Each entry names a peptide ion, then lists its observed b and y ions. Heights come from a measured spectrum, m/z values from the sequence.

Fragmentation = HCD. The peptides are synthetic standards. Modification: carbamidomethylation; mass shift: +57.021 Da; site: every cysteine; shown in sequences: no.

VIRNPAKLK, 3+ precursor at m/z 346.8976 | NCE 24
147.113	11	y1
213.160	3	b2
242.156	5	b4²⁺
260.197	12	y2
278.694	20	y5²⁺
290.682	7	b5²⁺
326.200	1	b6²⁺
369.261	4	b3
388.292	21	y3
390.248	1	b7²⁺
413.767	48	y7²⁺
446.790	3	b8²⁺
459.329	8	y4
470.309	100	y8²⁺
483.304	42	b4
556.382	5	y5
651.394	8	b6
779.489	2	b7

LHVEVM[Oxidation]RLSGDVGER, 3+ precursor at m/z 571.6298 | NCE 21
175.119	1	y1
251.150	37	b2
350.219	11	b3
460.251	12	y4
497.779	2	b8²⁺
541.295	2	b9²⁺
617.814	3	y11²⁺
627.319	10	b11²⁺
682.335	37	y12²⁺
731.870	100	y13²⁺
800.399	6	y14²⁺

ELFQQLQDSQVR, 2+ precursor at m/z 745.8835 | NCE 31
175.119	27	y1
243.134	57	b2
274.187	15	y2
366.685	1	y6²⁺
390.202	10	b3
402.246	11	y3
423.227	1	y7²⁺
487.257	1	y8²⁺
489.278	68	y4
518.261	7	b4
551.286	2	y9²⁺
604.305	60	y5
624.820	3	y10²⁺
646.320	7	b5
732.363	97	y6
759.404	3	b6
845.448	100	y7
973.506	78	y8
1101.565	37	y9
1248.633	18	y10

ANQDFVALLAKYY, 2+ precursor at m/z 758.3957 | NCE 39
182.081	32	y1
186.087	93	b2
314.146	31	b3
345.145	100	y2
429.173	33	b4
473.239	69	y3
544.277	36	y4
576.241	10	b5
657.361	15	y5
675.310	6	b6
746.347	4	b7
770.445	7	y6
841.482	8	y7
859.431	2	b8
940.550	3	y8
1087.619	1	y9
1202.646	1	y10

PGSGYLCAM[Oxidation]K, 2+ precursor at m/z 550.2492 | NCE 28
147.113	21	y1
155.081	75	b2
242.114	30	b3
294.148	11	y2
299.135	10	b4
365.185	20	y3
462.198	25	b5
473.212	4	y8²⁺
525.216	40	y4
575.282	25	b6
638.300	46	y5
735.313	7	b7
801.363	17	y6
806.350	12	b8
858.385	31	y7
945.417	64	y8
953.386	10	b9
1002.438	100	y9

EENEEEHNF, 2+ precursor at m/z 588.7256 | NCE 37
166.086	26	y1
259.092	35	b2
280.129	12	y2
373.135	19	b3
417.188	100	y3
546.231	39	y4
675.273	33	y5
804.316	17	y6
918.359	29	y7

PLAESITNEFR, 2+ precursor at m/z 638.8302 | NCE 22
175.119	16	y1
211.144	100	b2
282.181	40	b3
322.187	18	y2
411.224	52	b4
498.243	23	y8²⁺
498.256	23	b5
590.304	15	y10²⁺
666.321	53	y5
712.388	15	b7
779.405	26	y6
826.430	8	b8
866.437	49	y7
955.473	14	b9
995.479	27	y8
1066.516	81	y9
1179.600	10	y10

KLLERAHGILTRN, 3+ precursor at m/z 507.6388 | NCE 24
133.061	19	y1
242.186	8	b2
355.270	2	b3
356.229	1	b6²⁺
390.210	2	y3
424.759	19	b7²⁺
453.269	5	b8²⁺
484.313	2	b4
503.294	10	y4
509.811	12	b9²⁺
519.302	6	y9²⁺
566.353	4	b10²⁺
583.823	12	y10²⁺
640.365	83	y11²⁺
673.399	12	y6
696.907	100	y12²⁺

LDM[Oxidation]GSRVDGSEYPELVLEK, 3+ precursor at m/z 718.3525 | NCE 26
147.113	4	y1
229.118	11	b2
276.155	4	y2
338.658	1	b6²⁺
376.154	5	b3
388.192	1	b7²⁺
389.239	9	y3
414.247	66	y7²⁺
433.175	1	b4
445.705	4	b8²⁺
474.216	2	b9²⁺
488.308	5	y4
495.779	20	y8²⁺
517.732	5	b10²⁺
520.207	1	b5
560.300	1	y9²⁺
582.253	25	b11²⁺
601.392	7	y5
603.816	1	y10²⁺
663.785	12	b12²⁺
676.308	2	b6
730.435	9	y6
775.377	2	b7
776.833	3	b14²⁺
817.425	1	y14²⁺
827.487	100	y7
833.375	2	b15²⁺
860.941	2	y15²⁺
882.909	1	b16²⁺
889.452	18	y16²⁺
939.451	1	b17²⁺
947.425	3	b9
962.970	21	y17²⁺
990.551	16	y8
1003.972	1	b18²⁺
1020.483	21	y18²⁺
1034.457	5	b10
1119.593	3	y9
1163.500	29	b11
1206.625	1	y10
1263.647	2	y11
1326.563	15	b12
1378.674	1	y12
1477.742	1	y13
1552.658	1	b14

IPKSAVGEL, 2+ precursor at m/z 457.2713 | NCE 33
132.102	100	y1
211.144	10	b2
261.145	4	y2
318.166	7	y3
327.203	3	b7²⁺
339.239	6	b3
391.724	12	b8²⁺
400.729	35	y8²⁺
417.234	4	y4
426.271	4	b4
488.271	2	y5
497.308	9	b5
575.304	5	y6
596.377	21	b6
653.398	24	b7
703.398	20	y7
782.441	42	b8
800.451	73	y8

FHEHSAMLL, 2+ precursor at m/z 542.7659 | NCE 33
132.102	32	y1
245.186	37	y2
276.122	6	b4²⁺
285.135	17	b2
319.638	28	b5²⁺
355.156	95	b6²⁺
414.177	14	b3
420.677	34	b7²⁺
477.219	7	b8²⁺
551.236	19	b4
638.268	13	b5
709.305	92	b6
840.346	100	b7
953.430	13	b8